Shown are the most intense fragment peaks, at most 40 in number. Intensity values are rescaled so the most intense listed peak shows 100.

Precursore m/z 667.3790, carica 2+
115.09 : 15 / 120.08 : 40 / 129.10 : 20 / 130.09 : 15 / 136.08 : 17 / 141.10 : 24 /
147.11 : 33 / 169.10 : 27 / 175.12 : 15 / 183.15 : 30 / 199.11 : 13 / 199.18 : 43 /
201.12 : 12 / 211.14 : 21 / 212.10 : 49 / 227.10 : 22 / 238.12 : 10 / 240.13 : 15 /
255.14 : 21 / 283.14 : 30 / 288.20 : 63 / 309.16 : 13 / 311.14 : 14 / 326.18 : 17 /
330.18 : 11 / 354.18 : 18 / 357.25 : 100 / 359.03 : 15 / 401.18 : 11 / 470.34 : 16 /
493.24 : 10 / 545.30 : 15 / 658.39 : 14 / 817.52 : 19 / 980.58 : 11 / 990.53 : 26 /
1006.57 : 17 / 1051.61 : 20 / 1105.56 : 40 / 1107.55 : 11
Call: GGPAAYFVTLPIK
Estimated confidence: very strong, 99%
Mods: none
Chemical formula: C65H100N14O16
Matched intensity: 61%
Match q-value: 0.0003
Protein: Pyrrolidone-carboxylate peptidase (pcp, S5ZJT1)
Position in protein: 105-117
Observed mass: 1332.743 Da
What each peak is:
115.09 : 15 [unknown] / 120.08 : 40 [F immonium] / 129.10 : 20 [y1-H2O] / 130.09 : 15 [y1-NH3] / 136.08 : 17 [Y immonium] / 141.10 : 24 [PA-CO internal] /
147.11 : 33 [y1] / 169.10 : 27 [PA internal] / 175.12 : 15 [unknown] / 183.15 : 30 [LP-CO internal] / 199.11 : 13 [unknown] / 199.18 : 43 [unknown] /
201.12 : 12 [VT internal] / 211.14 : 21 [LP internal] / 212.10 : 49 [b3] / 227.10 : 22 [unknown] / 238.12 : 10 [unknown] / 240.13 : 15 [PAA internal] /
255.14 : 21 [a4] / 283.14 : 30 [b4] / 288.20 : 63 [unknown] / 309.16 : 13 [unknown] / 311.14 : 14 [YF internal] / 326.18 : 17 [a5] /
330.18 : 11 [unknown] / 354.18 : 18 [b5] / 357.25 : 100 [y3] / 359.03 : 15 [unknown] / 401.18 : 11 [unknown] / 470.34 : 16 [y4] /
493.24 : 10 [unknown] / 545.30 : 15 [unknown] / 658.39 : 14 [unknown] / 817.52 : 19 [y7] / 980.58 : 11 [y8] / 990.53 : 26 [unknown] /
1006.57 : 17 [unknown] / 1051.61 : 20 [y9] / 1105.56 : 40 [unknown] / 1107.55 : 11 [unknown]
Probably mixed in: IIDGFQIAADLR/2 at m/z 666.37, with y1 175.12, y2 288.20, y5 545.30, y6 658.39, y9 990.53, y10 1105.56

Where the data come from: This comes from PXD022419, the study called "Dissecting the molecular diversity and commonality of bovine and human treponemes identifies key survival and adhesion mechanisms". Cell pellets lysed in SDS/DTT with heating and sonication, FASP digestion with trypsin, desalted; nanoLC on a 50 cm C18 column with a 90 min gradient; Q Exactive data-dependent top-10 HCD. Sample details: organism: Treponema pedis; material: cell pellet. Proteins were cut into peptides with trypsin. The mass spectrometer was Q Exactive.